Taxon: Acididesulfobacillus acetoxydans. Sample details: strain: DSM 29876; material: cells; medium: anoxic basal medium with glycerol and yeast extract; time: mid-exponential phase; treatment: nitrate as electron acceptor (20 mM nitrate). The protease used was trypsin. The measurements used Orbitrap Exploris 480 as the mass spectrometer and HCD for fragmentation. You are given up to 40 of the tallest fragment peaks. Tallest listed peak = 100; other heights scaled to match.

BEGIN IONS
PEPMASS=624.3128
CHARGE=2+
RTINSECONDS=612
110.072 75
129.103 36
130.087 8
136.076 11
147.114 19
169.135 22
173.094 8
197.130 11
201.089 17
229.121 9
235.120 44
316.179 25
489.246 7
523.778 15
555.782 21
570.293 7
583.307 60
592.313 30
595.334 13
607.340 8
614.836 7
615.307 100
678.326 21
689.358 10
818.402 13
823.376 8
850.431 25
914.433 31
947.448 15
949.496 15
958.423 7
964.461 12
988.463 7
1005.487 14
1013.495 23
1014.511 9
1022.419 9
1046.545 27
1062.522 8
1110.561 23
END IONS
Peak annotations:
110.072: imm(H)
129.103: y1-H2O
130.087: y1-NH3
136.076: imm(Y)
147.114: y1
169.135: internal PV-CO
197.130: internal PV
235.120: b2
316.179: b3-H2O
555.782: y10++
570.293: y4
592.313: prec-CH4SO++
615.307: prec-H2O++
678.326: b7
823.376: b8-H2O
850.431: y8-CH4SO
914.433: y8
1013.495: y9
1110.561: y10
Peptide matches:
1) HPVGTGEYM[+15.9949]LK - 0.99
Cleavages seen: 5 of 10
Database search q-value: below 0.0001
Taxon: Acididesulfobacillus acetoxydans
Neutral mass: 1246.611 Da
Residues whose order the peaks leave open: G4-E7, Y8-L10